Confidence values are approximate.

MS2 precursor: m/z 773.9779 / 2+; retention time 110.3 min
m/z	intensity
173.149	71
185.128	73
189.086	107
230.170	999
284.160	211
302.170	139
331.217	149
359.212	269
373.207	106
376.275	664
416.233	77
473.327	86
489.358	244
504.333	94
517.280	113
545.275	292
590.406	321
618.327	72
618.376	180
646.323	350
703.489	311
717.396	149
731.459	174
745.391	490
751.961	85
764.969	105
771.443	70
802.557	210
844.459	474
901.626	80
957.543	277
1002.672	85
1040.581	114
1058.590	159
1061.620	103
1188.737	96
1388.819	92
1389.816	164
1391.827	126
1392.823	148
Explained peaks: 376.28 is y1 +K[TMT6plex] | 489.36 is y2 +L | 590.41 is y3 +T | 703.49 is y4 +L | 802.56 is y5 +V | 901.63 is y6 +V | 1002.67 is y7 +T | 1188.74 is y9 +GE | 359.21 is b1 +[TMT6plex]-E | 416.23 is b2 +G | 545.28 is b3 +E | 646.32 is b4 +T | 745.39 is b5 +V | 844.46 is b6 +V | 957.54 is b7 +L | 1058.59 is b8 +T | 1040.58 is b8-H2O | 331.22 is a1 | 517.28 is a3 | 618.33 is a4 | 717.40 is a5 | 764.97 is parent-H2O^2 | 230.17 is cleaved tag
Possible sequences:
1. [TMT6plex]-EGETVVLTLK[TMT6plex] - 99%
Modifications: a TMT 6/10/11-plex tag on the N-terminus and a TMT 6/10/11-plex tag on K10
Precursor error: +1.9 ppm
Explained intensity: 75%
Protein: U4/U6.U5 tri-snRNP-associated protein 1 (Sart1, Q9Z315)
Position in protein: 268-277
Species: Mus musculus
Residues the ladder does not order: none

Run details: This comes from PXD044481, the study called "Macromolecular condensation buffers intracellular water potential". In terms of species, the sample is from Mus musculus. Experimental condition: material: primary lung fibroblasts; tmt channels: control, hypoosmotic, hyperosmotic, low temperature, high temperature (duplicates) mixed in one run. Protein digestion was performed with trypsin. Run on Q Exactive, fragmented with HCD.